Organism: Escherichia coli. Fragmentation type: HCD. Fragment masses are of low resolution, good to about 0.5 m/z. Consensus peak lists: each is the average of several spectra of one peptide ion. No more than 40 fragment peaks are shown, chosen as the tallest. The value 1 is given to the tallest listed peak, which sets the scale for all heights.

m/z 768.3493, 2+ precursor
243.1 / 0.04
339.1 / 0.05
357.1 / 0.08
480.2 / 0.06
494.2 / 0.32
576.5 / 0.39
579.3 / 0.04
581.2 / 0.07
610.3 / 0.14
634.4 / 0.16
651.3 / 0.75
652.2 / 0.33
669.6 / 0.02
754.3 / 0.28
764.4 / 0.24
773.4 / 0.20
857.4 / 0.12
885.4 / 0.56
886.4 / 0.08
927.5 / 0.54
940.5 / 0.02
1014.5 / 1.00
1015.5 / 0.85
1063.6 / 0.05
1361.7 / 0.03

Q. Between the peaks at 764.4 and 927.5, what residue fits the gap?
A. For a gap of 163.1, the match is tyrosine (Y), with residue mass 163.1.

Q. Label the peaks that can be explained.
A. {"651.3": "y5", "764.4": "y6", "927.5": "y7", "1014.5": "y8", "576.5": "y9^2+", "669.6": "y10^2+", "885.4": "b7", "1361.7": "b11", "634.4": "y5-NH3", "754.3": "b6-H2O", "357.1": "a3", "494.2": "a4", "581.2": "a5", "857.4": "a7", "652.2": "y5 iso1", "886.4": "b7 iso1"}

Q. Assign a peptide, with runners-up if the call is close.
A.
- Q(-17.03)SWHSYIPYTDR: 0.99

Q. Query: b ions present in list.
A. b7 and b11.